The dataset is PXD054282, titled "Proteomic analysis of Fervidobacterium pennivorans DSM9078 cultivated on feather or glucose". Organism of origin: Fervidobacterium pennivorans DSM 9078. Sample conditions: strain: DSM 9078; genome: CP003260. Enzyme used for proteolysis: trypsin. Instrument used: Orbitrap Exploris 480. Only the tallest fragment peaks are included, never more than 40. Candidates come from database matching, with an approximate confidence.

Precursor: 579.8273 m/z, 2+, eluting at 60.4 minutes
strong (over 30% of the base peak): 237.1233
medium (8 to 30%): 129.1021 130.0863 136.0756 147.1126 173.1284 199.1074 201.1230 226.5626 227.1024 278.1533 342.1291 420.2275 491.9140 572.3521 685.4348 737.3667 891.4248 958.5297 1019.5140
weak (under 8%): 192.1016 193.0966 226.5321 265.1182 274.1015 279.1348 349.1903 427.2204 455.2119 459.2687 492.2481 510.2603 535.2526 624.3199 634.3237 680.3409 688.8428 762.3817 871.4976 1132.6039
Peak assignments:
mz,ion
459.2687,y4
572.3521,y5 +I
685.4348,y6 +L
871.4976,y8 +GE
958.5297,y9 +S
201.1230,b2 +SL
173.1284,a2
Proposed sequence: SLSGELIANVR, 99%
Modifications: none; Precursor mass error: -0.3 ppm; Matched intensity: 19%; Source protein: Phosphoribosylglycinamide formyltransferase (purN, H9UES1); Protein positions: 30-40; Species: Fervidobacterium pennivorans; Order not shown by the fragments: S1-L2, G4-E5, A8-R11
Likely co-fragmented peptide: TYPEDLKEQVDAAMK/3 at m/z 579.95, with y1 147.1126, b2 265.1182, y2 278.1533, y3 349.1903, y4 420.2275, y5 535.2526, y6 634.3237, y7 762.3817, y8 891.4248, y9 1019.5140, y10 1132.6039